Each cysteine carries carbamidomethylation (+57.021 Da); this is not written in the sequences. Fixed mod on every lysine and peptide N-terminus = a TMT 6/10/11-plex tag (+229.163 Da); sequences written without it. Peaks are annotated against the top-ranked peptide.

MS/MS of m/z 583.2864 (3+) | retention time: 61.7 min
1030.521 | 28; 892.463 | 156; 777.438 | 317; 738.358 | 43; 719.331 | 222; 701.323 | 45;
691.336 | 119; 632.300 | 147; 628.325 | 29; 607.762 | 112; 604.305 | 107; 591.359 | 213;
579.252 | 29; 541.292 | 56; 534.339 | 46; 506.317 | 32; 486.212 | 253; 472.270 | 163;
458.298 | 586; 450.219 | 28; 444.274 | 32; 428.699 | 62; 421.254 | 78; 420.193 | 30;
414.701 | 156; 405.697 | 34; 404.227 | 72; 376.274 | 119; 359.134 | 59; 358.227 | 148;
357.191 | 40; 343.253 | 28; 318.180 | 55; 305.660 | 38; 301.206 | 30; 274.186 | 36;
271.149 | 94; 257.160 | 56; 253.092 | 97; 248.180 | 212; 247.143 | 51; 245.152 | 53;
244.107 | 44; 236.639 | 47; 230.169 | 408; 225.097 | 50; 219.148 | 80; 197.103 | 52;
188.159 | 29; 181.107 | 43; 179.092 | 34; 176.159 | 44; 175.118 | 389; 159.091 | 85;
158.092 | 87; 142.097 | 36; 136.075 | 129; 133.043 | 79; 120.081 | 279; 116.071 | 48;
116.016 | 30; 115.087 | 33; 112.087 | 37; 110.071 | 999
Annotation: {"y_1": 175.12, "y_2": 274.19, "y_3": 421.25, "y_4": 534.34, "y_5": 591.36, "y_6": 777.44, "y_7": 892.46, "b_1": 358.23, "b_2": 472.27, "b_3": 632.30, "b_4": 719.33, "b_5^2": 428.70, "b_6^2": 486.21, "b_7^2": 579.25, "b_8^2": 607.76, "y_1-NH3": 158.09, "y_2-NH3": 257.16, "y_3-NH3": 404.23, "b_4-H2O": 701.32, "a_2": 444.27, "a_3": 604.31, "a_4": 691.34, "int SH-CO": 197.10, "int FV-CO": 219.15, "int SH": 225.10, "int WG": 244.11, "int FV": 247.14, "int HD": 253.09, "int GIF": 318.18, "int WGI": 357.19, "int DWG": 359.13, "immonium H": 110.07, "immonium R-NH3": 112.09, "immonium F": 120.08, "immonium C(cam)": 133.04, "immonium W": 159.09, "whole tag": 230.17}
Interpretation: QNCSHDWGIFVR (confidence 99%)
Formula: C74[13C]4H115N22[15N]O21S
Calculated monoisotopic mass: 1746.8463 Da
Precursor mass error: -5.1 ppm
Matched intensity: 72%
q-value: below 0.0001
From protein: Antiviral innate immune response receptor RIG-I (Rigi, Q6Q899)
Taxon: Mus musculus

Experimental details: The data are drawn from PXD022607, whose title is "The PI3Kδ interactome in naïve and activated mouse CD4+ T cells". Sample organism: Mus musculus. Conditions of this sample: material: CD4+ T cell blasts; extract: streptavidin affinity purification; mixed: p110δ-AviTag vs control pull-down, unstimulated vs TCR-stimulated. Protein cleavage by trypsin. Acquired on Q Exactive Plus with HCD.